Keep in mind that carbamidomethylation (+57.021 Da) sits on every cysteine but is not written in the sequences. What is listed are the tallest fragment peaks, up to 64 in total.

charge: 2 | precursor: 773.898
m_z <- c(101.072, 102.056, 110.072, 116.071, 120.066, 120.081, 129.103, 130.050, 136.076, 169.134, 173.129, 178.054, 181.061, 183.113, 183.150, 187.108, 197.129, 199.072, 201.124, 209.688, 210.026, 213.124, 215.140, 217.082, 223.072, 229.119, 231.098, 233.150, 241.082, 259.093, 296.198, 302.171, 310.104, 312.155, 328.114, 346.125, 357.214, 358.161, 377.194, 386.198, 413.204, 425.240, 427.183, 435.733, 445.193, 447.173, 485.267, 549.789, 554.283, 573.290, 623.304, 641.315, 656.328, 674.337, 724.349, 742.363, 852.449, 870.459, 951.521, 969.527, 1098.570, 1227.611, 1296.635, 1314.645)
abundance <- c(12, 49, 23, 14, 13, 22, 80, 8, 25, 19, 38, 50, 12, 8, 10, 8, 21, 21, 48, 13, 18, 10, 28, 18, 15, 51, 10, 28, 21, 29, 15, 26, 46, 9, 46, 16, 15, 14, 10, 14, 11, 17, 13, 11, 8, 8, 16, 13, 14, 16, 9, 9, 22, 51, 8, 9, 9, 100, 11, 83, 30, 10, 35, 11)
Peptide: KVESETPVVEESLT - 99%
Modifications: none
Formula: C66H111N15O27
Share of listed intensity explained: 71%
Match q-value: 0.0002
Peaks accounted for: 102.056 y1-H2O, 120.066 y1, 169.134 internal PV-CO, 173.129 internal SL-CO, 183.113 internal SL-H2O, 197.129 internal PV, 199.072 internal ES-H2O, 201.124 internal SL, 215.140 y2-H2O, 217.082 internal ES, 229.119 internal VE, 231.098 internal ET, 233.150 y2, 241.082 internal EE-H2O, 259.093 internal EE, 296.198 internal PVV, 302.171 y3-H2O, 328.114 internal ESE-H2O, 346.125 internal ESE, 357.214 b3, 358.161 internal VEE, 377.194 b7-H2O^2, 386.198 b7^2, 425.240 internal PVVE, 435.733 b8^2, 445.193 internal VESE, 447.173 internal ESET, 485.267 b9^2, 549.789 b10^2, 554.283 internal PVVEE, 573.290 b5, 641.315 internal PVVEES, 656.328 b6-H2O, 674.337 b6, 852.449 b8-H2O, 870.459 b8, 951.521 b9-H2O, 969.527 b9, 1098.570 b10, 1227.611 b11, 1296.635 b12-H2O, 1314.645 b12

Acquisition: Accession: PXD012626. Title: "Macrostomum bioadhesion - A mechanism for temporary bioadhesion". The sample is from Macrostomum lignano. The peptides result from digestion with Lys-N. Data were collected with HCD fragmentation on Q Exactive.